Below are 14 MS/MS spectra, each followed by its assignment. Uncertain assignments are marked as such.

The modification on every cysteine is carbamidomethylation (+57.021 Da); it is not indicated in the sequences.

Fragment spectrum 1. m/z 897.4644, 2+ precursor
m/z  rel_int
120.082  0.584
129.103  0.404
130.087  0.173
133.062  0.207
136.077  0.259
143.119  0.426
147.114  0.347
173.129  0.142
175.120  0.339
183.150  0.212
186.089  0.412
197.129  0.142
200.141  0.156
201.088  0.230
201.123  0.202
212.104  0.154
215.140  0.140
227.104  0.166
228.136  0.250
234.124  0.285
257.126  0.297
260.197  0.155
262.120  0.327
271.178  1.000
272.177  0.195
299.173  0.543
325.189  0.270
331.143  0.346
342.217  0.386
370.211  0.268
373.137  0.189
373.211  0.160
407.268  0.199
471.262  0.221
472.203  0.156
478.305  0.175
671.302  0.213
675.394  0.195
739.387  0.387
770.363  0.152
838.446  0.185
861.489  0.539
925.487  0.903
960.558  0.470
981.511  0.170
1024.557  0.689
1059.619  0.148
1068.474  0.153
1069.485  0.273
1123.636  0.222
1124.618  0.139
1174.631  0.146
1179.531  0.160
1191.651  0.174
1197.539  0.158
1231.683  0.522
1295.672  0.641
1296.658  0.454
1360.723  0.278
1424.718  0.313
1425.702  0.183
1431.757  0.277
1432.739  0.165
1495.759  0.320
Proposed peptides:
- AGGIAEGDVVSVNM[+15.9949]AFLK	99%
Calculated mass: 1792.9029 Da | Precursor mass error: +6.3 ppm
Ion assignments:
- immonium F, 120.082
- y1-H2O, 129.103
- y1-NH3, 130.087
- y1, 147.114
- b3, 186.089
- internal GGI, 228.136
- y2, 260.197
- a4, 271.178
- b4, 299.173
- a5, 342.217
- b5, 370.211
- internal AEGD, 373.137
- y3, 407.268
- y4, 478.305
- b8, 671.302
- y6, 739.387
- b9, 770.363
- y7, 838.446
- y8-CH4SO, 861.489
- y8, 925.487
- y9-CH4SO, 960.558
- y9, 1024.557
- y10, 1123.636
- y12-CH4SO, 1231.683
- y12, 1295.672
- y13-CH4SO, 1360.723
- y13, 1424.718
- y14-CH4SO, 1431.757
- y14, 1495.759

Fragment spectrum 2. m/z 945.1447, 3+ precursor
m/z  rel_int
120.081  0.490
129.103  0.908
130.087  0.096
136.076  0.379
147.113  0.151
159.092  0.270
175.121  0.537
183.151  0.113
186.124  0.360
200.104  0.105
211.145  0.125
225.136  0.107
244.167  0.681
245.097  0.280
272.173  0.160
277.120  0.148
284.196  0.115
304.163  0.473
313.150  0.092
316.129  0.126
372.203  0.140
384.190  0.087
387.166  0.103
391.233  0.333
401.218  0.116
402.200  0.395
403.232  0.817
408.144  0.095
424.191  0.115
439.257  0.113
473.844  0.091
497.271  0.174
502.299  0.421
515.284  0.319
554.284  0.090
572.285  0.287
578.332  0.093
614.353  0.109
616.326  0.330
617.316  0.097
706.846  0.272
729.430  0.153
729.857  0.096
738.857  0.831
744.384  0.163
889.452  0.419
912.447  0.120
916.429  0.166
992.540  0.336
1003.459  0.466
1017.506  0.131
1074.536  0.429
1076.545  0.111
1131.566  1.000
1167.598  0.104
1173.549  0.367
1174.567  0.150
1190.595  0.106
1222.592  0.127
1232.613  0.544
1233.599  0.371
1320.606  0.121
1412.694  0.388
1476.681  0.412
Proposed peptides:
- GKWEAPLIDNPDFKDDPELYVFPK	45%
- GKWEAPLIDNPDFKDDPEIYVFPK	45%
Ion assignments (best match):
- immonium F, 120.081
- y1-H2O, 129.103
- y1-NH3, 130.087
- immonium Y, 136.076
- y1, 147.113
- immonium W, 159.092
- b2, 186.124
- y2, 244.167
- b3, 372.203
- internal WEA, 387.166
- y3, 391.233
- b8-H2O 2+, 439.257
- y9 2+, 554.284
- b5, 572.285
- y15 2+, 912.447
- y8, 992.540
- y17-H2O 2+, 1017.506
- y18-NH3 2+, 1074.536
- y19 2+, 1131.566
- y10, 1222.592

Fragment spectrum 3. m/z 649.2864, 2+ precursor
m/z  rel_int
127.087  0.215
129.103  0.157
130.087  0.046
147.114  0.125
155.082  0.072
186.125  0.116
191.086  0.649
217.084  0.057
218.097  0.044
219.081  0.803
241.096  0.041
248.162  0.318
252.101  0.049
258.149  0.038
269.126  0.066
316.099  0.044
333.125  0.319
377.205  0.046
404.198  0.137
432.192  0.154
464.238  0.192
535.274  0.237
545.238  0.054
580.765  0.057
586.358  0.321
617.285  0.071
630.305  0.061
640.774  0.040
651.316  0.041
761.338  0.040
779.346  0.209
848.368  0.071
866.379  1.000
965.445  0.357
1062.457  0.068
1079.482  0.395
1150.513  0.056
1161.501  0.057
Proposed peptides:
- M[+15.9949]ANVSEDASETK	99%
Calculated mass: 1296.5504 Da | Precursor mass error: +6.1 ppm
Ion assignments:
- y1-H2O, 129.103
- y1-NH3, 130.087
- y1, 147.114
- b2-CH4SO, 155.082
- a2, 191.086
- internal SE, 217.084
- b2, 219.081
- y2, 248.162
- b3-CH4SO, 269.126
- b3-NH3, 316.099
- b3, 333.125
- y3, 377.205
- a4, 404.198
- b4, 432.192
- y4, 464.238
- y5, 535.274
- precursor-CH4SO 2+, 617.285
- precursor-NH3 2+, 640.774
- y7-H2O, 761.338
- y7, 779.346
- y8-H2O, 848.368
- y8, 866.379
- y9, 965.445
- y10-NH3, 1062.457
- y10, 1079.482

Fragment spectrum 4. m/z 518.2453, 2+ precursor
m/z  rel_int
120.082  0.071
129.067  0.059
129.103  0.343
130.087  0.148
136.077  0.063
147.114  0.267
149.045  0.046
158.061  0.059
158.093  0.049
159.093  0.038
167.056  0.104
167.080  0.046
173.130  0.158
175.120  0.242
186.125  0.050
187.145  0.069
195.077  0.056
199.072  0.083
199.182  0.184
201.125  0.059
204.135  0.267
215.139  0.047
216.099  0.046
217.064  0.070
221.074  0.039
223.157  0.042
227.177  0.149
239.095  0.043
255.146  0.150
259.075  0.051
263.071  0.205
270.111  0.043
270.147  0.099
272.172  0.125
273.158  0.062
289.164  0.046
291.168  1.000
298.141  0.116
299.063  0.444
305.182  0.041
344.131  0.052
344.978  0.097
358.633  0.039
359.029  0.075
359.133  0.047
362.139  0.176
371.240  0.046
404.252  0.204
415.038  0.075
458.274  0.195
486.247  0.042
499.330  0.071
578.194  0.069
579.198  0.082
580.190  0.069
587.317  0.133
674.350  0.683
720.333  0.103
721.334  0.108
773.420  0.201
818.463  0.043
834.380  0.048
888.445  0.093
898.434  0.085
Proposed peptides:
- M[+15.9949]DVSESVPR	99%
Calculated mass: 1034.4703 Da | Precursor mass error: +5.6 ppm
Ion assignments:
- y1-NH3, 158.093
- y1, 175.120
- b2-CH4SO, 199.072
- y2-NH3, 255.146
- b2, 263.071
- y2, 272.172
- b3-CH4SO, 298.141
- b3-H2O, 344.131
- b3, 362.139
- y3, 371.240
- y4, 458.274
- precursor-CH4SO 2+, 486.247
- y5, 587.317
- y6, 674.350
- y7, 773.420
- y8, 888.445

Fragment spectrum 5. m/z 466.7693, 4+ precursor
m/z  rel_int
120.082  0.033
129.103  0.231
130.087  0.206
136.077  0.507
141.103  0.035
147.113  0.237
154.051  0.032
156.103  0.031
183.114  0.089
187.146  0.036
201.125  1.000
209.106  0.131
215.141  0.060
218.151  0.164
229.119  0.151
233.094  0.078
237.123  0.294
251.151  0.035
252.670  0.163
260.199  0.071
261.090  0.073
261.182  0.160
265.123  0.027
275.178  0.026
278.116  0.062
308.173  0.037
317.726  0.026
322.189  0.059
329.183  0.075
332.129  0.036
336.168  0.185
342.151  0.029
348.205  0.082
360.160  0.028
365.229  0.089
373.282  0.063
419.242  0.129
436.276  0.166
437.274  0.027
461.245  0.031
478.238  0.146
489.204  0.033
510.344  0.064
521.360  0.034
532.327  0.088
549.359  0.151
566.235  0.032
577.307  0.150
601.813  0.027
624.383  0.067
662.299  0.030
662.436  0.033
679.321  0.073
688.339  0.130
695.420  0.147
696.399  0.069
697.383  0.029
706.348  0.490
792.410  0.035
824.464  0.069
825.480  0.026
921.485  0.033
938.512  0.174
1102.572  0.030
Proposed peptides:
- KVHAILTYNEANHLIK	99%
Calculated mass: 1863.0367 Da | Precursor mass error: +6.1 ppm
Ion assignments:
- y1-H2O, 129.103
- y1-NH3, 130.087
- immonium Y, 136.077
- y1, 147.113
- y3 2+, 187.146
- y2, 260.199
- b5 2+, 275.178
- internal VHA, 308.173
- internal HAI, 322.189
- b3-NH3, 348.205
- b3, 365.229
- y3, 373.282
- b4-NH3, 419.242
- y8-NH3 2+, 461.245
- y4, 510.344
- a5, 521.360
- b5-NH3, 532.327
- b5, 549.359
- y10 2+, 601.813
- y5, 624.383
- b6, 662.436
- y6, 695.420
- y7, 824.464
- y8-NH3, 921.485
- y8, 938.512

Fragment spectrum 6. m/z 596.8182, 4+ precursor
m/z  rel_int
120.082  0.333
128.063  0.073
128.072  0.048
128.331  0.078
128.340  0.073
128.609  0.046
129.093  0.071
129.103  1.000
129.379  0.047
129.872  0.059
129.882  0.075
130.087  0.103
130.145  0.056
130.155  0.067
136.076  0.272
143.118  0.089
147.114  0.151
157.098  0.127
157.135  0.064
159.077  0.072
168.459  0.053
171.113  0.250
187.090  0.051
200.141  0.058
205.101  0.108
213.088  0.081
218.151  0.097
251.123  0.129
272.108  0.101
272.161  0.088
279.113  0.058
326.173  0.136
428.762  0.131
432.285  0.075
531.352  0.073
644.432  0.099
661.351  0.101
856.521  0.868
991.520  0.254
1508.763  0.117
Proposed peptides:
- LGTMFGCDKYNIKPDLVTLAK	90%
Calculated mass: 2383.2280 Da | Precursor mass error: +6.6 ppm
Ion assignments:
- immonium F, 120.082
- y1-H2O, 129.103
- y1-NH3, 130.087
- immonium Y, 136.076
- a2, 143.118
- y1, 147.114
- internal GT, 159.077
- b2, 171.113
- y2-H2O, 200.141
- internal PD, 213.088
- y2, 218.151
- b3, 272.161
- internal PDL, 326.173
- y8 2+, 428.762
- y4, 432.285
- y5, 531.352
- y6, 644.432
- y17 3+, 661.351
- y8, 856.521
- y17 2+, 991.520

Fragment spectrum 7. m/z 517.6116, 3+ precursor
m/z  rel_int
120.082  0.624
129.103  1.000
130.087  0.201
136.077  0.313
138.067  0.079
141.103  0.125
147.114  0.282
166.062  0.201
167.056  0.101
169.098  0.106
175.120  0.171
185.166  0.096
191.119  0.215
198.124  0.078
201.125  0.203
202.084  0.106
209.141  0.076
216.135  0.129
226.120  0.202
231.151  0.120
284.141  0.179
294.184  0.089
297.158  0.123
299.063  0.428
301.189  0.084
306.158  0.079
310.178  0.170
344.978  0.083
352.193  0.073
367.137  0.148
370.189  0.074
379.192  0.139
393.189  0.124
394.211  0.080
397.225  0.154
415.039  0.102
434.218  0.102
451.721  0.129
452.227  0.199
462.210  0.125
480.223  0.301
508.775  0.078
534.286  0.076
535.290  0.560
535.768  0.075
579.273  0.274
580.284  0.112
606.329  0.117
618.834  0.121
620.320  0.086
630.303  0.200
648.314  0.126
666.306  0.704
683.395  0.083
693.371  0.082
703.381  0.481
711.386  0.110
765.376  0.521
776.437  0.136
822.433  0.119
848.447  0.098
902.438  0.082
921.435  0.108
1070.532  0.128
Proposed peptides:
- [+42.0106]-GSKPWLHPAPQYK	99%
Calculated mass: 1549.8041 Da | Precursor mass error: +5.7 ppm
Ion assignments:
- y1-H2O, 129.103
- y1-NH3, 130.087
- immonium Y, 136.077
- y1, 147.114
- b3-H2O, 297.158
- internal HPA, 306.158
- y2, 310.178
- y6 2+, 352.193
- b4-H2O, 394.211
- internal PWL, 397.225
- b9 2+, 508.775
- internal PWLH, 534.286
- y4, 535.290
- y5, 606.329
- y10 2+, 618.834
- a6, 683.395
- b6-H2O, 693.371
- y6, 703.381
- b6, 711.386
- b7, 848.447

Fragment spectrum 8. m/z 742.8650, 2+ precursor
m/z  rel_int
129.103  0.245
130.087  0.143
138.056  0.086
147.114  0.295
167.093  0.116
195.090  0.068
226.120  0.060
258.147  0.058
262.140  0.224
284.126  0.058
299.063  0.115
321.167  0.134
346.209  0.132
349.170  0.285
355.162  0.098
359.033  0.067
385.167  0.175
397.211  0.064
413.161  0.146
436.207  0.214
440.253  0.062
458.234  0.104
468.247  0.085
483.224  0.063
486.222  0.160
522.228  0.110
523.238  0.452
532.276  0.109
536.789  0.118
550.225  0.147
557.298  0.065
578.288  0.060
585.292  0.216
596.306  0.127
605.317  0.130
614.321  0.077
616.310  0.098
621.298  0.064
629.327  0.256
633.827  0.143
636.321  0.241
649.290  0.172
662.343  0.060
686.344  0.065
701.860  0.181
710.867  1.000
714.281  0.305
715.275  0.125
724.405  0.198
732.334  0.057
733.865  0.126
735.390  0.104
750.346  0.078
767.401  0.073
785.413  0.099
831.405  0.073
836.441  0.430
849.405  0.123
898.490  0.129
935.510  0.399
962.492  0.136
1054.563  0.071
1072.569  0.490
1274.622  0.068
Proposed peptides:
- AM[+15.9949]GHHVTVISSSDK	99%
Calculated mass: 1483.7089 Da | Precursor mass error: +4.4 ppm
Ion assignments:
- y1-H2O, 129.103
- y1-NH3, 130.087
- y1, 147.114
- internal GH-CO, 167.093
- internal GH, 195.090
- y2, 262.140
- y3, 349.170
- a4, 385.167
- b4, 413.161
- y4, 436.207
- b5-CH4SO, 486.222
- a5, 522.228
- y5, 523.238
- y10 2+, 536.789
- b5, 550.225
- b6-CH4SO, 585.292
- y11-H2O 2+, 596.306
- y11 2+, 605.317
- a6, 621.298
- y12 2+, 633.827
- y6, 636.321
- b6, 649.290
- b7-CH4SO, 686.344
- precursor-CH4SO 2+, 710.867
- b7-H2O, 732.334
- precursor-H2O 2+, 733.865
- y7, 735.390
- b7, 750.346
- b8-CH4SO, 785.413
- b8-H2O, 831.405
- y8, 836.441
- b8, 849.405
- b9-CH4SO, 898.490
- y9, 935.510
- b9, 962.492
- y10-H2O, 1054.563
- y10, 1072.569
- b13-CH4SO, 1274.622

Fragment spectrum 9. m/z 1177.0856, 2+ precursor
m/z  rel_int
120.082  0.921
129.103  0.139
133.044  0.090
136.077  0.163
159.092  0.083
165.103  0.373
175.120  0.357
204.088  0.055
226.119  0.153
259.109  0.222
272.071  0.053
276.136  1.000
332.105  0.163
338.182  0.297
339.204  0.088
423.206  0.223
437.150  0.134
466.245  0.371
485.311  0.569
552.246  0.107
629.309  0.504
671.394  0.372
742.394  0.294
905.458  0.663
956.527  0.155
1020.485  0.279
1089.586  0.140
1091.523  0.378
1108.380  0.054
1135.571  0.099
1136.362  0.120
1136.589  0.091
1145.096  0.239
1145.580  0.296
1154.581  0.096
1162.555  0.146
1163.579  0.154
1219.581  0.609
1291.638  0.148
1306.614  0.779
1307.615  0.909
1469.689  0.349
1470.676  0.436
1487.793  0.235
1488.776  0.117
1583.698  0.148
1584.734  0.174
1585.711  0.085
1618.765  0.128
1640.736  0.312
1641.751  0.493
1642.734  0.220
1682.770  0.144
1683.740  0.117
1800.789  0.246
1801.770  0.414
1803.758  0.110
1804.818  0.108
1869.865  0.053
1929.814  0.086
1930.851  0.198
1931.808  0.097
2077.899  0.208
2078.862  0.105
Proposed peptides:
- VGLDTAEAQHLM[+15.9949]DGLDWPGAIK	60%
- something else	40%
Ion assignments:
- a2, 129.103
- immonium W, 159.092
- y5, 485.311
- y6, 671.394
- y9, 956.527
- b11, 1135.571
- b16, 1682.770

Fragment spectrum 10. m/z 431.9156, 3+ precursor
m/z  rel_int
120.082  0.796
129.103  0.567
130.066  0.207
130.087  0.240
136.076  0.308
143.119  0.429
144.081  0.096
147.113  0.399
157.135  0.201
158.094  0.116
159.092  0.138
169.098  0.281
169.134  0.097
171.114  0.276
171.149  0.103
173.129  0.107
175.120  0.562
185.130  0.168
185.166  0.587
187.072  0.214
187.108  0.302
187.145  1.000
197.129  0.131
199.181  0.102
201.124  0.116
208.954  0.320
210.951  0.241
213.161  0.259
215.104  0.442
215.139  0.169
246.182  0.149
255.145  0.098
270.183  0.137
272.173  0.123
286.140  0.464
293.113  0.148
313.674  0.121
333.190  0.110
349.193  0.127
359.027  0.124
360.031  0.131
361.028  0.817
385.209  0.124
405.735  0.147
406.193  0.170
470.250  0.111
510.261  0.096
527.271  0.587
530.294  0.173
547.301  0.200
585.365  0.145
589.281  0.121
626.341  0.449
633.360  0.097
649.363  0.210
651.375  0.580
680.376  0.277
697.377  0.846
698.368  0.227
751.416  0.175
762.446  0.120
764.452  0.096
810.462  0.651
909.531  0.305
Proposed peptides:
- VDAVVLAVGHSAR	99%
Calculated mass: 1292.7201 Da | Precursor mass error: +3.8 ppm
Ion assignments:
- y1-NH3, 158.094
- y1, 175.120
- a2, 187.108
- b2, 215.104
- internal AVV, 270.183
- b3, 286.140
- y6 2+, 313.674
- y3, 333.190
- y7 2+, 349.193
- b4, 385.209
- y8 2+, 405.735
- y4, 470.250
- y5, 527.271
- y6, 626.341
- y7, 697.377
- y8, 810.462
- y9, 909.531

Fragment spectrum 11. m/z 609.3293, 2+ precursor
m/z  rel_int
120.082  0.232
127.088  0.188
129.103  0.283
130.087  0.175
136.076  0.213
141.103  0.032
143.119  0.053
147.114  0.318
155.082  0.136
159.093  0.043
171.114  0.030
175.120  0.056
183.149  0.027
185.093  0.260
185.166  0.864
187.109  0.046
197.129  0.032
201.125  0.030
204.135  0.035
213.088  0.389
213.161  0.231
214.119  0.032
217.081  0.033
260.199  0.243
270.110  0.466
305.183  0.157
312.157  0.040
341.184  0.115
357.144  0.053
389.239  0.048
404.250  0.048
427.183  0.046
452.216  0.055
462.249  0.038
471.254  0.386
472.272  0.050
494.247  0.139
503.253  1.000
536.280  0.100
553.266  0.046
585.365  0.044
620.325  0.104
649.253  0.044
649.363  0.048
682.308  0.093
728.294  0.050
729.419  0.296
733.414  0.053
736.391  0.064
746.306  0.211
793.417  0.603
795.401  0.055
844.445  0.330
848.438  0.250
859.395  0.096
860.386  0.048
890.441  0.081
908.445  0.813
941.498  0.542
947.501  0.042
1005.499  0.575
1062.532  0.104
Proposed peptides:
- VLPDGSLM[+15.9949]EIK	99%
Calculated mass: 1216.6373 Da | Precursor mass error: +5.5 ppm
Ion assignments:
- y1-H2O, 129.103
- y1-NH3, 130.087
- y1, 147.114
- internal PD-CO, 185.093
- a2, 185.166
- internal SL, 201.125
- internal PD, 213.088
- b2, 213.161
- y2, 260.199
- internal PDG, 270.110
- internal PDGS, 357.144
- y3, 389.239
- y9-CH4SO 2+, 471.254
- y9-H2O 2+, 494.247
- y9 2+, 503.253
- y4, 536.280
- y5-CH4SO, 585.365
- y5, 649.363
- y7-CH4SO, 729.419
- y6, 736.391
- y7, 793.417
- y8-CH4SO, 844.445
- y8-H2O, 890.441
- y8, 908.445
- y9-CH4SO, 941.498
- y9, 1005.499

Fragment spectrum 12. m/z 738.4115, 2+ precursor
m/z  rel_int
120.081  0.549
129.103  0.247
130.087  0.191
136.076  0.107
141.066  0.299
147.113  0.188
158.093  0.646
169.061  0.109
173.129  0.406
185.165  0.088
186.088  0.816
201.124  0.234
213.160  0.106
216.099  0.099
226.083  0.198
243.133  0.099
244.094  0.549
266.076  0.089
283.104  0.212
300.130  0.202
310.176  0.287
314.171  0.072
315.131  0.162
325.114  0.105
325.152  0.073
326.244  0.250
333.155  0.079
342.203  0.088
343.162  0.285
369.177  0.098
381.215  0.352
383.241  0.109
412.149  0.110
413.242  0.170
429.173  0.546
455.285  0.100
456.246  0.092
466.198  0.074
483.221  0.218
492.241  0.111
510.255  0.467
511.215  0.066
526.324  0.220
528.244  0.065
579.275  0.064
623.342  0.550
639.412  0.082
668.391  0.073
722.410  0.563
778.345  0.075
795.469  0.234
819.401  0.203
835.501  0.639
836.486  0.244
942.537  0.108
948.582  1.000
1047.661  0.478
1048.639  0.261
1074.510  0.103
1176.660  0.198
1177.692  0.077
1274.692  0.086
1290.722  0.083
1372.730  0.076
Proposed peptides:
- NANEVLLVIEAYK	99%
Calculated mass: 1474.8031 Da | Precursor mass error: +3.6 ppm
Ion assignments:
- y1-H2O, 129.103
- y1-NH3, 130.087
- immonium Y, 136.076
- y1, 147.113
- a2, 158.093
- b2-NH3, 169.061
- internal VL-CO, 185.165
- b2, 186.088
- internal VL, 213.160
- internal NE-CO, 216.099
- internal NE-H2O, 226.083
- internal IE, 243.133
- internal NE, 244.094
- b3-NH3, 283.104
- b3, 300.130
- y2, 310.176
- internal IEA, 314.171
- internal ANE, 315.131
- internal NEV-H2O, 325.152
- internal VLL, 326.244
- internal EVL, 342.203
- internal NEV, 343.162
- y3, 381.215
- b4-NH3, 412.149
- internal VIEA, 413.242
- b4, 429.173
- internal EVLL, 455.285
- internal NEVL, 456.246
- y4-H2O, 492.241
- y4, 510.255
- b5-NH3, 511.215
- b5, 528.244
- y5, 623.342
- y6, 722.410
- y7, 835.501
- y8, 948.582
- y9, 1047.661
- y11, 1290.722

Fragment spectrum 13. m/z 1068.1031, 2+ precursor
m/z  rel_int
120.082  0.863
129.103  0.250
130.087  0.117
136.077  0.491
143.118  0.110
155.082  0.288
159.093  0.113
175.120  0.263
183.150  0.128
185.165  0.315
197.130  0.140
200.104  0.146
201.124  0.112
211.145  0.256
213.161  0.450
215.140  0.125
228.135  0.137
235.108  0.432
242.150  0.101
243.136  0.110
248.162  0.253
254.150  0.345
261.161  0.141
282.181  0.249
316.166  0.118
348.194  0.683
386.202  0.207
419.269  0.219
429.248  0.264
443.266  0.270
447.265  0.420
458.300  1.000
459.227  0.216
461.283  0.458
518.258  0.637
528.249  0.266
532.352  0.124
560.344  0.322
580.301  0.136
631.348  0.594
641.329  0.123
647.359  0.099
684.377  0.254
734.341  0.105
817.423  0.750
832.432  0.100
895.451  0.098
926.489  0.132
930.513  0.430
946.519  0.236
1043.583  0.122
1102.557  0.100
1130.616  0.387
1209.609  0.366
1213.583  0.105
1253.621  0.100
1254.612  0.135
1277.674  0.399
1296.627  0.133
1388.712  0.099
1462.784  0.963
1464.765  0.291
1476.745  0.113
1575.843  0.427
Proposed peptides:
- IVSFLIGQFSLLWIDQQK	99%
Calculated mass: 2134.1827 Da | Precursor mass error: +4.2 ppm
Ion assignments:
- immonium F, 120.082
- y1-H2O, 129.103
- y1-NH3, 130.087
- immonium W, 159.093
- a2, 185.165
- internal SL, 201.124
- b2, 213.161
- internal SF, 235.108
- internal FL, 261.161
- b3-H2O, 282.181
- internal SFL, 348.194
- y3-NH3, 386.202
- a4, 419.269
- b4-H2O, 429.248
- b4, 447.265
- y4, 518.258
- a5, 532.352
- b5, 560.344
- y5, 631.348
- y6, 817.423
- y7, 930.513
- y8, 1043.583
- y9, 1130.616
- y10, 1277.674
- y11-NH3, 1388.712
- y12, 1462.784
- y13, 1575.843

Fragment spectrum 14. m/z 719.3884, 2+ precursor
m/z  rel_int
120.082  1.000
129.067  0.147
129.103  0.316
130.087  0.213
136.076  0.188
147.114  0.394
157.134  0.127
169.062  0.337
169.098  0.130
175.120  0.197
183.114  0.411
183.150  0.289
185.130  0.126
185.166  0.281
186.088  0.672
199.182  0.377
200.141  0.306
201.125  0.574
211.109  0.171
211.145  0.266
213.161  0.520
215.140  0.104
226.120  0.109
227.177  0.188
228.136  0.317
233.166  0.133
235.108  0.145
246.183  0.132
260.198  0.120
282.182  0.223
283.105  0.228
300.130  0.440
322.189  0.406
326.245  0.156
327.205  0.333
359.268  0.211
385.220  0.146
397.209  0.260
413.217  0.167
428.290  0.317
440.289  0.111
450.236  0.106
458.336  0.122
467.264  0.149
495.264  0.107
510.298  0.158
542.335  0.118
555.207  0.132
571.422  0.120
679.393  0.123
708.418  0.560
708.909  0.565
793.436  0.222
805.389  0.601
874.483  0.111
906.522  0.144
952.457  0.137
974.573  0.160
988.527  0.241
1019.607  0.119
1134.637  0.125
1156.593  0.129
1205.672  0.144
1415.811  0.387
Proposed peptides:
- EVDNDFFLVLVK	90%
Calculated mass: 1436.7551 Da | Precursor mass error: +4.9 ppm
Ion assignments:
- immonium F, 120.082
- y1-H2O, 129.103
- y1-NH3, 130.087
- y1, 147.114
- a2, 201.125
- b2-H2O, 211.109
- y2, 246.183
- y3, 359.268
- y4, 458.336
- b5-H2O, 555.207
- y5, 571.422

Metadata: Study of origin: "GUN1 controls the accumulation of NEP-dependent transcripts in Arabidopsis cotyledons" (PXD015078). Organism: Arabidopsis thaliana. Soluble proteins from ground 6 DAS seedlings in HEPES buffer, short SDS-PAGE, in-gel trypsin digestion; nanoLC on a 40 cm C18 column, 60 min gradient, Q Exactive HF DDA (top 30). The peptides result from digestion with trypsin.